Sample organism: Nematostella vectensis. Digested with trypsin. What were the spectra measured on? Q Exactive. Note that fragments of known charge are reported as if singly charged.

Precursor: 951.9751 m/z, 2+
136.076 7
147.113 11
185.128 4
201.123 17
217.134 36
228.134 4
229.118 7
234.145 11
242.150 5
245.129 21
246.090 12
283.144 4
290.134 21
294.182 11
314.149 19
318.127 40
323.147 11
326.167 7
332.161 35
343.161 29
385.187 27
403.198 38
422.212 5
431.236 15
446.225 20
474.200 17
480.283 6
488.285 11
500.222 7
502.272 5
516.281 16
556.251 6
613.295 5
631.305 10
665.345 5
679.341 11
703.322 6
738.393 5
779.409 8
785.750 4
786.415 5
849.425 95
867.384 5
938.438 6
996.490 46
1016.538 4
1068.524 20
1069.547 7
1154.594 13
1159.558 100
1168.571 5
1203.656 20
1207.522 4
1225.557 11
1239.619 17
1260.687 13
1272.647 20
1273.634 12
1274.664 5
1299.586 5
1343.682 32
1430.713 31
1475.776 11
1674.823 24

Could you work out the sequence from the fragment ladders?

The precursor at m/z 951.9751, charge 2+, has a neutral mass of 1901.936 Da.

Stepping through the y ions from the C-terminus, beginning from water plus a proton (19.018):
y1 147.113: +128.095 = K
y2 294.182: +147.069 = F
y3 431.236: +137.054 = H
y4 502.272: +71.036 = A
y5 665.345: +163.073 = Y
y7 849.425: +184.080 = tentatively P + S, order unknown
y8 996.490: +147.065 = F
y9 1159.558: +163.068 = Y
y10 1272.647: +113.089 = L/I
y11 1343.682: +71.035 = A
y12 1430.713: +87.031 = S
y14 1674.823: +244.110 = tentatively F + P, or L/I + M, order unknown
MH+ - last y ion: 228.12 = tentatively D + L/I, or E + V, order unknown

Stepping through the b ions from the N-terminus, beginning from a proton (1.007):
b2 229.118: +228.111 = tentatively D + L/I, or E + V, or M + P, order unknown
b3 326.167: +97.049 = P
b ion 631.305: +305.138 = an unassigned stretch

Joining the ladders at b 326.167 and y 1430.713: 147.07 = F

Result: [228.111 Da]PFSALYF[184.080 Da]YAHFK, incomplete where a mass is shown. Leu and Ile weigh the same, so both are written L.

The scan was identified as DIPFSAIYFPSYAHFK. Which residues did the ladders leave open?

228.111 Da is DI, whose residues add up to 228.111.
184.080 Da is PS, whose residues add up to 184.085.
Whole peptide: calculated 1901.935 Da, measured 1901.936.

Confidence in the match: 0.99
Peak annotations: y(1)+ at 147.11 | y(2)+ at 294.18 | y(3)+ at 431.24 | y(4)+ at 502.27 | y(5)+ at 665.35 | y(7)+ at 849.43 | y(8)+ at 996.49 | y(9)+ at 1159.56 | y(10)+ at 1272.65 | y(11)+ at 1343.68 | y(12)+ at 1430.71 | y(14)+ at 1674.82 | b(2)+ at 229.12 | b(3)+ at 326.17 | b(6)+ at 631.31 | b(6)-H2O+ at 613.30 | a(2)+ at 201.12 | AI internal at 185.13 | PF-CO internal at 217.13 | PF internal at 245.13 | PFS-H2O internal at 314.15 | PFS internal at 332.16 | PFSA internal at 403.20 | PFSAI internal at 516.28 | PSYAH internal at 556.25 | PFSAIY internal at 679.34 | PSYAHF internal at 703.32 | immonium Y at 136.08